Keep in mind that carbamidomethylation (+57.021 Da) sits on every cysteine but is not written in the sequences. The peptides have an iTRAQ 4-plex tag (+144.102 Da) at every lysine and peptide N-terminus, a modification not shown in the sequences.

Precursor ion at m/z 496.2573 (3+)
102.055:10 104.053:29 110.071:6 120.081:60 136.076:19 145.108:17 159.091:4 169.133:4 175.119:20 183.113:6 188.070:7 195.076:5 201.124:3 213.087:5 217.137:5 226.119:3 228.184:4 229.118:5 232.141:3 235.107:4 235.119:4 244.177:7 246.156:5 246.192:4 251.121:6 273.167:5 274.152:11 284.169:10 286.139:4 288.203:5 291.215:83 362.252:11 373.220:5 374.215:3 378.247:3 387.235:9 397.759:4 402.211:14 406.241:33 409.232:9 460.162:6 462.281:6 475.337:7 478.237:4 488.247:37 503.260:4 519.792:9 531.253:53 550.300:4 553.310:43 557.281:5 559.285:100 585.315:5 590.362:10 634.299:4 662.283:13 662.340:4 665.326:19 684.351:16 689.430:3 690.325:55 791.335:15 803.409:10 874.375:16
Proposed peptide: VEDAMLMFDK - 99%
PTMs: only the fixed ones
Formula: C60[13C]6H107N13[15N]2O19S2
Error: +3.3 ppm
Bond coverage: 9 of 9
Observed mass: 1485.750 Da
Residues whose order the peaks leave open: none
Annotation: E immonium at 102.055, M immonium at 104.053, F immonium at 120.081, tag ion at 145.108, b1 at 244.177, y1 at 291.215, b2 at 373.220, y2 at 406.241, b3 at 488.247, y3 at 553.310, b4 at 559.285, y4 at 684.351, b5 at 690.325, b6 at 803.409

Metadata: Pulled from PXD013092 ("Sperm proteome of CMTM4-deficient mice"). The sample is from Mus musculus. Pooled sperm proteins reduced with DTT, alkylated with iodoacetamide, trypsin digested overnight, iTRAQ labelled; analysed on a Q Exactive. Proteins were cut into peptides with trypsin. The measurements were made on Q Exactive.